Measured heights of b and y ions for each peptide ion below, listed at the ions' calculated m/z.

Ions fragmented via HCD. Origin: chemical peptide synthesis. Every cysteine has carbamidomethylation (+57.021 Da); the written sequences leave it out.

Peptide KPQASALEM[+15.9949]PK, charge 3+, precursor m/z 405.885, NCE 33
m/z:147.113, y:599, annotation:y1
m/z:177.610, y:50, annotation:b3^2
m/z:213.129, y:20, annotation:b4^2
m/z:226.155, y:440, annotation:b2
m/z:244.166, y:979, annotation:y2
m/z:256.645, y:30, annotation:b5^2
m/z:292.164, y:10, annotation:b6^2
m/z:317.167, y:150, annotation:y5^2
m/z:354.214, y:220, annotation:b3
m/z:391.201, y:320, annotation:y3
m/z:413.227, y:40, annotation:b8^2
m/z:425.251, y:310, annotation:b4
m/z:512.283, y:330, annotation:b5
m/z:520.244, y:999, annotation:y4
m/z:583.320, y:969, annotation:b6
m/z:633.328, y:390, annotation:y5
m/z:696.404, y:50, annotation:b7
m/z:704.365, y:120, annotation:y6

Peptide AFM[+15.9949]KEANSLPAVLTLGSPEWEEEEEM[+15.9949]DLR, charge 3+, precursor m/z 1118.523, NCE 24
m/z:175.119, y:118, annotation:y1
m/z:219.113, y:11, annotation:b2
m/z:288.203, y:204, annotation:y2
m/z:366.148, y:43, annotation:b3
m/z:403.230, y:97, annotation:y3
m/z:448.203, y:11, annotation:b8^2
m/z:494.243, y:21, annotation:b4
m/z:504.745, y:43, annotation:b9^2
m/z:550.265, y:107, annotation:y4
m/z:553.271, y:86, annotation:b10^2
m/z:588.790, y:408, annotation:b11^2
m/z:623.286, y:64, annotation:b5
m/z:638.324, y:580, annotation:b12^2
m/z:679.308, y:129, annotation:y5
m/z:691.282, y:32, annotation:y10^2
m/z:694.323, y:86, annotation:b6
m/z:694.866, y:236, annotation:b13^2
m/z:745.390, y:376, annotation:b14^2
m/z:801.932, y:43, annotation:b15^2
m/z:804.330, y:999, annotation:y12^2
m/z:808.351, y:215, annotation:y6
m/z:830.442, y:150, annotation:b16^2
m/z:847.846, y:269, annotation:y13^2
m/z:873.958, y:107, annotation:b17^2
m/z:876.357, y:97, annotation:y14^2
m/z:895.398, y:107, annotation:b8
m/z:932.899, y:97, annotation:y15^2
m/z:937.393, y:161, annotation:y7
m/z:983.423, y:118, annotation:y16^2
m/z:987.006, y:21, annotation:b19^2
m/z:1008.482, y:881, annotation:b9
m/z:1039.965, y:75, annotation:y17^2
m/z:1066.436, y:236, annotation:y8
m/z:1080.046, y:32, annotation:b20^2
m/z:1089.499, y:32, annotation:y18^2
m/z:1105.535, y:32, annotation:b10
m/z:1173.544, y:247, annotation:y20^2
m/z:1176.572, y:150, annotation:b11
m/z:1195.478, y:279, annotation:y9
m/z:1230.086, y:11, annotation:y21^2
m/z:1273.602, y:11, annotation:y22^2
m/z:1275.640, y:258, annotation:b12
m/z:1330.623, y:11, annotation:y23^2
m/z:1381.558, y:215, annotation:y10
m/z:1388.724, y:150, annotation:b13
m/z:1489.772, y:54, annotation:b14
m/z:1510.600, y:64, annotation:y11
m/z:1602.856, y:64, annotation:b15
m/z:1607.653, y:935, annotation:y12
m/z:1659.877, y:54, annotation:b16
m/z:1694.685, y:226, annotation:y13
m/z:1746.909, y:118, annotation:b17
m/z:1751.707, y:537, annotation:y14
m/z:1864.791, y:75, annotation:y15
m/z:1965.838, y:64, annotation:y16

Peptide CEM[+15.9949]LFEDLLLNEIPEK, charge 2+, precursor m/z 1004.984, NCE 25
m/z:290.081, y:40, annotation:b2
m/z:373.208, y:999, annotation:y3
m/z:437.116, y:190, annotation:b3
m/z:486.292, y:60, annotation:y4
m/z:550.200, y:160, annotation:b4
m/z:615.335, y:70, annotation:y5
m/z:697.268, y:50, annotation:b5
m/z:729.378, y:170, annotation:y6
m/z:826.311, y:60, annotation:b6
m/z:842.462, y:210, annotation:y7
m/z:955.546, y:150, annotation:y8
m/z:1054.422, y:40, annotation:b8
m/z:1068.630, y:40, annotation:y9
m/z:1167.506, y:160, annotation:b9
m/z:1183.657, y:130, annotation:y10
m/z:1312.699, y:310, annotation:y11
m/z:1459.768, y:210, annotation:y12
m/z:1523.676, y:60, annotation:b12
m/z:1572.852, y:70, annotation:y13
m/z:1636.760, y:50, annotation:b13

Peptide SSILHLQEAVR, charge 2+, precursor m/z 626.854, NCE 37
m/z:175.071, y:110, annotation:b2
m/z:175.119, y:270, annotation:y1
m/z:274.187, y:40, annotation:y2
m/z:288.155, y:230, annotation:b3
m/z:345.224, y:190, annotation:y3
m/z:401.239, y:40, annotation:b4
m/z:426.738, y:549, annotation:y7^2
m/z:474.267, y:150, annotation:y4
m/z:483.280, y:110, annotation:y8^2
m/z:538.298, y:130, annotation:b5
m/z:539.822, y:20, annotation:y9^2
m/z:583.338, y:20, annotation:y10^2
m/z:602.326, y:589, annotation:y5
m/z:651.382, y:50, annotation:b6
m/z:715.410, y:999, annotation:y6
m/z:779.441, y:20, annotation:b7
m/z:852.469, y:919, annotation:y7
m/z:908.484, y:20, annotation:b8
m/z:965.553, y:350, annotation:y8
m/z:979.521, y:20, annotation:b9
m/z:1078.637, y:30, annotation:y9

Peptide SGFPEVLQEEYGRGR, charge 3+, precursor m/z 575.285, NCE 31
m/z:145.061, y:20, annotation:b2
m/z:175.119, y:20, annotation:y1
m/z:292.129, y:30, annotation:b3
m/z:304.667, y:20, annotation:y5^2
m/z:369.188, y:10, annotation:y6^2
m/z:433.709, y:10, annotation:y7^2
m/z:445.263, y:10, annotation:y4
m/z:497.739, y:40, annotation:y8^2
m/z:554.281, y:140, annotation:y9^2
m/z:603.815, y:280, annotation:y10^2
m/z:608.326, y:20, annotation:y5
m/z:668.336, y:250, annotation:y11^2
m/z:716.863, y:999, annotation:y12^2
m/z:790.397, y:30, annotation:y13^2
m/z:818.908, y:20, annotation:y14^2

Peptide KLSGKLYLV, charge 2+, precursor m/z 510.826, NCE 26
m/z:118.086, y:126, annotation:y1
m/z:231.170, y:333, annotation:y2
m/z:242.186, y:241, annotation:b2
m/z:329.218, y:57, annotation:b3
m/z:386.240, y:138, annotation:b4
m/z:390.237, y:34, annotation:y7^2
m/z:394.234, y:34, annotation:y3
m/z:395.745, y:126, annotation:b7^2
m/z:452.287, y:884, annotation:b8^2
m/z:507.318, y:23, annotation:y4
m/z:514.335, y:115, annotation:b5
m/z:627.419, y:241, annotation:b6
m/z:635.413, y:34, annotation:y5
m/z:692.434, y:80, annotation:y6
m/z:779.466, y:999, annotation:y7
m/z:790.482, y:402, annotation:b7
m/z:892.550, y:574, annotation:y8
m/z:903.566, y:172, annotation:b8